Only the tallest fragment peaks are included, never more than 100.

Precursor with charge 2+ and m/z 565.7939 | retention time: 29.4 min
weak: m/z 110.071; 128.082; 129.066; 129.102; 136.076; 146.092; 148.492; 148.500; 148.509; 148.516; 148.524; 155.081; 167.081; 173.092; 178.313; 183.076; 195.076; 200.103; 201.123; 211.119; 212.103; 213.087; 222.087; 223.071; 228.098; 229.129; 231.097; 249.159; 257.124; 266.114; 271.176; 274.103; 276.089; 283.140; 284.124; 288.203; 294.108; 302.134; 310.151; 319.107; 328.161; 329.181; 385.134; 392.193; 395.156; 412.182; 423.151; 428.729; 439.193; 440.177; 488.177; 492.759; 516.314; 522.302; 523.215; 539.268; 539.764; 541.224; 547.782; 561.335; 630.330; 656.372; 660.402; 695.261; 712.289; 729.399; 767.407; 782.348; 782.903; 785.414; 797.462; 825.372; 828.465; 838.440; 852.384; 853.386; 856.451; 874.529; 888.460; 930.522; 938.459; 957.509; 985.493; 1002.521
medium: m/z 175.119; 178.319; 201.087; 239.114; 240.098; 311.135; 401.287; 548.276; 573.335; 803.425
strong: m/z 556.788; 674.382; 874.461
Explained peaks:
175.119	y1
288.203	y2
401.287	y3
516.314	y4
573.335	y5
674.382	y6
803.425	y7
874.461	y8
1002.521	y9
257.124	b2
328.161	b3
271.176	y2-NH3
656.372	y6-H2O
329.181	y6-NH3²⁺
785.414	y7-H2O
856.451	y8-H2O
428.729	y8-H2O²⁺
985.493	y9-NH3
492.759	y9-H2O²⁺
239.114	b2-H2O
240.098	b2-NH3
310.151	b3-H2O
311.135	b3-NH3
439.193	b4-H2O
440.177	b4-NH3
541.224	b5-NH3
712.289	b7-H2O
825.372	b8-H2O
938.459	b9-H2O
229.129	a2
556.788	prec-H2O²⁺
173.092	internal AE-CO
183.076	internal AE-H2O
200.103	internal QA
201.087	internal AE
213.087	internal ET-H2O
231.097	internal ET
274.103	internal TGD
284.124	internal AET-H2O
302.134	internal AET
Top candidate: QQAETGDILR
Est. probability: 0.99
Not ruled out: none in contention
Elemental formula: C46H79N15O18; Calculated mass: 1129.5728 Da; Explained intensity: 76%; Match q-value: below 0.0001; Precursor neutral mass: 1129.573 Da

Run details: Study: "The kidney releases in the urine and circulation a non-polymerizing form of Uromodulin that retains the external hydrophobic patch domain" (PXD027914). Sample conditions: organism: Homo sapiens; method: Orbitrap Fusion Lumos, trypsin digest, EThcD. For digestion, trypsin was used. The data were collected using HCD fragmentation.